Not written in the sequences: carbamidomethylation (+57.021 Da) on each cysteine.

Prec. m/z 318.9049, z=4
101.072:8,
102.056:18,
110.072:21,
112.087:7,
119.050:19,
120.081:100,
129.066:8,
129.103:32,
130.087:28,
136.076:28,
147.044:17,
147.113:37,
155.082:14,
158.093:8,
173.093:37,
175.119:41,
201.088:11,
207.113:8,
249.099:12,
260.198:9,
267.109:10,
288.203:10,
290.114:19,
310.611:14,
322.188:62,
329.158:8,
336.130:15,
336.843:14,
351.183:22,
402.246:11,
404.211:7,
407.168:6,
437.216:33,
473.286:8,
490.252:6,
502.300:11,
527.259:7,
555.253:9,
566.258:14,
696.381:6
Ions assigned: 120.081 F immonium; 147.113 y1; 129.103 y1-H2O; 130.087 y1-NH3; 351.183 y6²⁺; 110.072 H immonium; 102.056 a1; 336.130 b3-H2O; 249.099 b2-H2O; 267.109 b2; 329.158 GDR internal; 112.087 R-NH3 immonium; 407.168 b4-H2O
Match: EHSAFGDRPEK - 90%
Calculated mass: 1271.5895 Da | Matched intensity: 42% | Backbone bonds with an ion: 3 of 10 | Precursor neutral mass: 1271.590 Da | Order taken from the database: E1-H2, S3-F5, G6-E10

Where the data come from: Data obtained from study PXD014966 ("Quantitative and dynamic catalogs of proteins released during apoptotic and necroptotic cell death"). Taxon: Homo sapiens. Conditions of this sample: time: 3 h; method: label-free. Digested with trypsin. Fragmentation type: HCD.